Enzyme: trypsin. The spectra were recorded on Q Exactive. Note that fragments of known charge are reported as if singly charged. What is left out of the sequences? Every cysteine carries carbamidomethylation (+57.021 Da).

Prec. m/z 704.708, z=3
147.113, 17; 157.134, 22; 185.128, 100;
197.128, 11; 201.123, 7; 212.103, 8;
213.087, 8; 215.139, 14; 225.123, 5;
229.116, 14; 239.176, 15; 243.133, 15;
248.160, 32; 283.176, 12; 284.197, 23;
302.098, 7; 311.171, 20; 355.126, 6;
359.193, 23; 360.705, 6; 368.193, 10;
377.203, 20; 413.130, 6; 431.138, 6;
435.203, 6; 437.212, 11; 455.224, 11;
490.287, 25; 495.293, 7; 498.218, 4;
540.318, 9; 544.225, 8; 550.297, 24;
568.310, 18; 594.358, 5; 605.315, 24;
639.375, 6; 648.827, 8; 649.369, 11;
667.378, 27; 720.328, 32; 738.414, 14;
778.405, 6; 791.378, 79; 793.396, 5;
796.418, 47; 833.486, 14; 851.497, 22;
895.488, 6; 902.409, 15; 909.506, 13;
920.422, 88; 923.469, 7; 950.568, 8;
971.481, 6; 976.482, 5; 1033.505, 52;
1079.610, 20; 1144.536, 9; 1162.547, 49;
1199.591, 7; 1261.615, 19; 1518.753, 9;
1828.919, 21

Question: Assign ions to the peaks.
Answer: y1 (147.113); y2 (248.160); y3 (377.203); y4 (490.287); y5 (605.315); y7 (791.378); y8 (920.422); y9 (1033.505); y10 (1162.547); y11 (1261.615); y14 (1518.753); y18 (1828.919); b2 (185.128); b3 (284.197); b6 (495.293); b7 (594.358); b9 (738.414); b10 (851.497); b11 (950.568); b12 (1079.610); y3-H2O (359.193); y8-H2O (902.409); y10-H2O (1144.536); b10-H2O (833.486); a2 (157.134); internal VP (197.128); internal SL (201.123); internal PGG (212.103); internal EI-CO (215.139); internal EI-H2O (225.123); internal VE (229.116); internal EI (243.133); internal ADD (302.098); internal VPGG (311.171); internal PGGVG (368.193); internal EADD (431.138); internal PGGVGS (455.224)

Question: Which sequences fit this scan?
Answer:
1. IAVPGGVGSLVEIEADDIETK [99%]

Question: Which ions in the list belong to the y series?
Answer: y1, y2, y3, y4, y5, y7, y8, y9, y10, y11, y14 and y18.

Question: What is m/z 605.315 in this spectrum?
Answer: Identity of m/z 605.315: y5 - the last 5 residues (DIETK), charge 1+.

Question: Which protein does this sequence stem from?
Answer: Mediator of RNA polymerase II transcription subunit 13 (let-19, Q93442), residues 1086 to 1106.